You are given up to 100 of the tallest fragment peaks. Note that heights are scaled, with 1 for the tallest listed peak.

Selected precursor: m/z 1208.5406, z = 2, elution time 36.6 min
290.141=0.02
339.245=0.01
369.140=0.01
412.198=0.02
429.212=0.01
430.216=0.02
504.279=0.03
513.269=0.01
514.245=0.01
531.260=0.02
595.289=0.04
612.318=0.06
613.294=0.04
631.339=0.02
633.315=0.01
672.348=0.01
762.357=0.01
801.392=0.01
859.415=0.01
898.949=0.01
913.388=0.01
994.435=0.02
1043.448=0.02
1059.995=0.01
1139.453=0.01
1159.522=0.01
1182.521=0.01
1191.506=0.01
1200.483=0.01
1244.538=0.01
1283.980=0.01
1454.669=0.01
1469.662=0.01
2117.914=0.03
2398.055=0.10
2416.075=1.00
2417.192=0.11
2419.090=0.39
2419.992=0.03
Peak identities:
- 2416.075: precursor
- 612.318: b6-H2O
- 613.294: b6-NH3
- 504.279: y4
- 2117.914: y19
- 412.198: b4-H2O
- 531.260: b5
- 430.216: b4
- 290.141: y2
- 762.357: y6
- 633.315: y5
- 801.392: b8
Best match: QAVMTVGNGEGNYFADEETLDR [0.90]
Elemental formula: C101H154N28O39S | Calculated monoisotopic mass: 2415.0649 Da | Precursor mass error: +0.7 ppm | Share of listed intensity explained: 57% | Bonds covered: 8 of 21 | Protein: Phosphoribosylformylglycinamidine synthase subunit PurQ (purQ, Q9A5F3) | Residues: 136-157 | Protein's organism: Caulobacter vibrioides | Neutral mass: 2415.067 Da | Order taken from the database: Q1-V3, V6-N8, G9-D16, T19-L20, D21-R22

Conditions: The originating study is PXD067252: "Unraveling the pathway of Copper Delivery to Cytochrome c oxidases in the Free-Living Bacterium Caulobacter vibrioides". Sampled organism(s): Caulobacter vibrioides NA1000. Sample details: strain: NA1000; material: whole cells. Protease for the digest: trypsin. The peptides were measured on timsTOF Pro.